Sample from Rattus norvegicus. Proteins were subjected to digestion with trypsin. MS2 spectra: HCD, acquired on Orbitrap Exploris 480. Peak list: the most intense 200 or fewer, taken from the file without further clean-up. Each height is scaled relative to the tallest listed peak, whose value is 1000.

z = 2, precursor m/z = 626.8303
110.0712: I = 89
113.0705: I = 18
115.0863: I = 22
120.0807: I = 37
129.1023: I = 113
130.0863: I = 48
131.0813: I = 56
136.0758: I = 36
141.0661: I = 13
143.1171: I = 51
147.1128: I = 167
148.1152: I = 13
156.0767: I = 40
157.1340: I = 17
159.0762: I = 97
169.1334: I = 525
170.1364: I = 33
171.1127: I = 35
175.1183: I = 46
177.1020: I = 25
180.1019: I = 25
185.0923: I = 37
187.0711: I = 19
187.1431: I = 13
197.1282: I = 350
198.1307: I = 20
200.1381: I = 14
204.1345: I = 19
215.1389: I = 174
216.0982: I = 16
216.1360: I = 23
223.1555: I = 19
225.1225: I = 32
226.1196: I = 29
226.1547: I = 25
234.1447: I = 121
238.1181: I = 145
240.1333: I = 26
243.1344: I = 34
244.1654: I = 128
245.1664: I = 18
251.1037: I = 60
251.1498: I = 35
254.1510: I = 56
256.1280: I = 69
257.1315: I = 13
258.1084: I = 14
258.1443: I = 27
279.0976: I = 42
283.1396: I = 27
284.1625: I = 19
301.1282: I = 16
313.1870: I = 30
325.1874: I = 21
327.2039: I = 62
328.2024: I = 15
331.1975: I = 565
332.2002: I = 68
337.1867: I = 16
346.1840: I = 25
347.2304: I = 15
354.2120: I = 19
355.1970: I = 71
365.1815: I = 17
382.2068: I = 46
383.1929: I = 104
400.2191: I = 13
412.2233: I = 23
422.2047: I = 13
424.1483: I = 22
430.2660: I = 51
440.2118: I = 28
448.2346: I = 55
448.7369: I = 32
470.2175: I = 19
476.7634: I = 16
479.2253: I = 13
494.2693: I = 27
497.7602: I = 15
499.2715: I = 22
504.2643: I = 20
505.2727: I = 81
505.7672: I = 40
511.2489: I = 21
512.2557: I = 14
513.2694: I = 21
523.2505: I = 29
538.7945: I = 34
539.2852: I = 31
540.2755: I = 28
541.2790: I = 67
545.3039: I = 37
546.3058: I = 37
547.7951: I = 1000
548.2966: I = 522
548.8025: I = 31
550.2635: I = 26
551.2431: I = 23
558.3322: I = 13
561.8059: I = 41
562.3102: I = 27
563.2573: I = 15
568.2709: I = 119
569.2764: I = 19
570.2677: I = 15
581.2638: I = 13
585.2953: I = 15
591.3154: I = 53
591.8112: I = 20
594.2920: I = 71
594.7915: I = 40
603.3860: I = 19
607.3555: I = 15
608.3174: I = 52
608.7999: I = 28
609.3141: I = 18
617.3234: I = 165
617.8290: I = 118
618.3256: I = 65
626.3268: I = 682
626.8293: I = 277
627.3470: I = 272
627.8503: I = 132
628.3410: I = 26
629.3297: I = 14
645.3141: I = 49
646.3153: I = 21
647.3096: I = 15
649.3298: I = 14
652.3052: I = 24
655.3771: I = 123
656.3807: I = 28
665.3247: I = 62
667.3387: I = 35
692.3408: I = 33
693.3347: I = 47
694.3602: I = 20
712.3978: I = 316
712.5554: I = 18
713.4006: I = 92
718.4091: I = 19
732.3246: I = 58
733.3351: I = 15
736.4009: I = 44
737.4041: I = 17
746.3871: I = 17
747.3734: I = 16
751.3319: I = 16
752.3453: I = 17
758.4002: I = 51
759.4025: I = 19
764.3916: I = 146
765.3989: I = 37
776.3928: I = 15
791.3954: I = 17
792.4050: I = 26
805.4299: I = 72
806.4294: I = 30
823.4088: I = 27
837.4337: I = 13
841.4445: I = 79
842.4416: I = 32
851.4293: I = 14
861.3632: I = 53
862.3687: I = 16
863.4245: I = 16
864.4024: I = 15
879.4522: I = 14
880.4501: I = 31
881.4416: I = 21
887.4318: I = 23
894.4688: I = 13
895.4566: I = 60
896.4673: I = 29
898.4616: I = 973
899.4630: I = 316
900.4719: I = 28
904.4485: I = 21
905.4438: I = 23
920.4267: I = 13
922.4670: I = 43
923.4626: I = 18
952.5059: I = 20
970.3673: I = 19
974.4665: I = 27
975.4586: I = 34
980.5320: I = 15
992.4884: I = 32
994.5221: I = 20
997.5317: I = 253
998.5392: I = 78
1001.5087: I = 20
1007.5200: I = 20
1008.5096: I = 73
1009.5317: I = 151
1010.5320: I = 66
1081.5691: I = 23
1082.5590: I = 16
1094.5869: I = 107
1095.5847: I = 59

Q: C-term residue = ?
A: Lysine, written K.

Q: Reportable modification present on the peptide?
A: No modifications to list.

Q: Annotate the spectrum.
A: {"147.1128": "y1", "234.1447": "y2", "331.1975": "y3", "430.2660": "y4", "655.3771": "y6", "712.3978": "y7", "841.4445": "y8", "898.4616": "y9", "997.5317": "y10", "499.2715": "y10++", "1094.5869": "y11", "547.7951": "y11++", "591.3154": "y12++", "159.0762": "b2", "256.1280": "b3", "355.1970": "b4", "412.2233": "b5", "922.4670": "b10", "129.1023": "y1-H2O", "130.0863": "y1-NH3", "216.1360": "y2-H2O", "313.1870": "y3-H2O", "880.4501": "y9-H2O", "881.4416": "y9-NH3", "538.7945": "y11-H2O++", "539.2852": "y11-NH3++", "141.0661": "b2-H2O", "238.1181": "b3-H2O", "337.1867": "b4-H2O", "523.2505": "b6-H2O", "904.4485": "b10-H2O", "905.4438": "b10-NH3", "1001.5087": "b11-H2O", "131.0813": "a2", "327.2039": "a4", "894.4688": "a10", "626.8293": "parent++", "169.1334": "internal PV-CO", "185.0923": "internal SP", "187.0711": "internal GE", "197.1282": "internal PV", "226.1196": "internal PQ", "254.1510": "internal PVG", "283.1396": "internal GPQ", "284.1625": "internal SPV", "325.1874": "internal PQV", "382.2068": "internal GPQV", "383.1929": "internal PVGE", "440.2118": "internal PVGEG", "148.1152": "y1 isotope", "170.1364": "internal PV-CO isotope", "198.1307": "internal PV isotope", "257.1315": "b3 isotope", "332.2002": "y3 isotope", "548.2966": "y11++ isotope", "548.8025": "y11++ 2nd isotope", "656.3807": "y6 isotope", "713.4006": "y7 isotope", "842.4416": "y8 isotope", "899.4630": "y9 isotope", "900.4719": "y9 2nd isotope", "923.4626": "b10 isotope", "998.5392": "y10 isotope", "1095.5847": "y11 isotope"}

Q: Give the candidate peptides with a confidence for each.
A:
1) ASPVGEGPQVPSK [almost certain]

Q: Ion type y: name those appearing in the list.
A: y1, y2, y3, y4, y6, y7, y8, y9, y10, y11 and y12.